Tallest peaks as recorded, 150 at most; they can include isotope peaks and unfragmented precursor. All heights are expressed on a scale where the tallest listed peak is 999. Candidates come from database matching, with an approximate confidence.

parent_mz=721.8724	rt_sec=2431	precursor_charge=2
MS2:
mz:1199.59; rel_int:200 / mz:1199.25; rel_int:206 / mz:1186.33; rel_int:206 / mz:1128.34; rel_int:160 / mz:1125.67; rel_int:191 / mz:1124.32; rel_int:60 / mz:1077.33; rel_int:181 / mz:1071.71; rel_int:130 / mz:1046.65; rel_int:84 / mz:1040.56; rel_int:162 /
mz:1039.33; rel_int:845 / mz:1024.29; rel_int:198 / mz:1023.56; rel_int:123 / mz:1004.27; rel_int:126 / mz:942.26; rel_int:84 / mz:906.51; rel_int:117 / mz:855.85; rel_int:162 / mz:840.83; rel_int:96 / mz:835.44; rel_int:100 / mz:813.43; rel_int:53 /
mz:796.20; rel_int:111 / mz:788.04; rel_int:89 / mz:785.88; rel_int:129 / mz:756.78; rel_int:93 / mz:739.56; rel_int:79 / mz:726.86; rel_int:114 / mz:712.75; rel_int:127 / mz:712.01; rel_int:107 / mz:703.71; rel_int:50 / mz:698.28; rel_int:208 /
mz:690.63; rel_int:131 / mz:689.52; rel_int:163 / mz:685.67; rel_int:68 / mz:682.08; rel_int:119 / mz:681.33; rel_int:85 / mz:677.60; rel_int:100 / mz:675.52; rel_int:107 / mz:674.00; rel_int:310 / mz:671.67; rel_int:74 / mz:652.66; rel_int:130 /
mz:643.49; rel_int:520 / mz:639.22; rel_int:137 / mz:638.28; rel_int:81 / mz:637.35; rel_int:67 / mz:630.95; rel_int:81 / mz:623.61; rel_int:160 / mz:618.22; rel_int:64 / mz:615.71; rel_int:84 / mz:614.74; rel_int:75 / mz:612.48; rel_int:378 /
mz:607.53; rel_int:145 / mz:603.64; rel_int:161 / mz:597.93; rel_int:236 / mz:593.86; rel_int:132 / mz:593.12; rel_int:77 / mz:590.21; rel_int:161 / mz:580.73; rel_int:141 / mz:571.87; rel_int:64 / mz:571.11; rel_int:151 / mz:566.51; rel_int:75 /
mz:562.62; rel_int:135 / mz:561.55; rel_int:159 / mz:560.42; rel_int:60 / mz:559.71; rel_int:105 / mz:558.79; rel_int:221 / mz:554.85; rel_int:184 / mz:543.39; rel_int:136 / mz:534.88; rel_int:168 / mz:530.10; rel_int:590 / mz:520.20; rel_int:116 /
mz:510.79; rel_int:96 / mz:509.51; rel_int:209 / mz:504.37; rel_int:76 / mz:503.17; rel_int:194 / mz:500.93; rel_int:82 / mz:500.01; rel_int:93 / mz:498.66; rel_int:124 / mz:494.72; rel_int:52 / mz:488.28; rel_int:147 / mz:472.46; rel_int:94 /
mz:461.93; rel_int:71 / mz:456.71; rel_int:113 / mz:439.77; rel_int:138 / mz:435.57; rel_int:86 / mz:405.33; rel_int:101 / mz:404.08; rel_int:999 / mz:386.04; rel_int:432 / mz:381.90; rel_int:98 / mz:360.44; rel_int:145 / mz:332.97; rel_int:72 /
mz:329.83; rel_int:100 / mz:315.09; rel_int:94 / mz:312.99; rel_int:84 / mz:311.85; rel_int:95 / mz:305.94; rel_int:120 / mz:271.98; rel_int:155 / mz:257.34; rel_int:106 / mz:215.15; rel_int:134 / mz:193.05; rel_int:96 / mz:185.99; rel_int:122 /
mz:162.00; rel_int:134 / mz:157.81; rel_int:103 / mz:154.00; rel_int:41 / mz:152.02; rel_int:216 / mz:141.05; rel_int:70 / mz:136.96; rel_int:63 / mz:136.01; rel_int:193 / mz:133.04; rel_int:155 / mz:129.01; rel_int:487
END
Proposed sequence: AGKFPEGGGAAGGAAPK
Certainty: 99%
Other possibilities: none found
Modifications: none | Elemental formula: C63H99N19O20 | Precursor mass error: -0.8 ppm | Share of listed intensity explained: 24% | From protein: Cytochrome c oxidase subunit 2 (ctaC, Q0KES8) | Location: 382-398 | Species: Cupriavidus necator
Peaks accounted for: 129.01 (b2 or y1-H2O) | 315.09 (y3) | 386.04 (y4) | 404.08 (b4) | 500.01 (y6) | 571.11 (y7) | 593.86 (y14++) | 712.75 (p-H2O++) | 813.43 (y11) | 942.26 (y12) | 1039.33 (y13) | 1128.34 (b14) | 1186.33 (y14) | 1199.59 (b15)

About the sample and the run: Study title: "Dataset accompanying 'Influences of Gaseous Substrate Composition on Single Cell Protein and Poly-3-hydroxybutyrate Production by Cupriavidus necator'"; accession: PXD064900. Origin (species): Cupriavidus necator H16. Cupriavidus necator was grown in bioreactors on different H2:CO2 gas ratios (1:1, 3:1, 8:1) to study single cell protein and PHB production. Cell pellets were sampled on days 0, 1 and 7 for label-free proteomics to compare protein expression across gas ratios and time. Recorded for this sample: strain: H16 (ATCC 17699); material: cell pellet; medium: defined minimal medium DSM 55 modified. Enzymatic digestion was performed using trypsin. Which instrument? Orbitrap Fusion Lumos. Fragment tolerance: 0.5 m/z.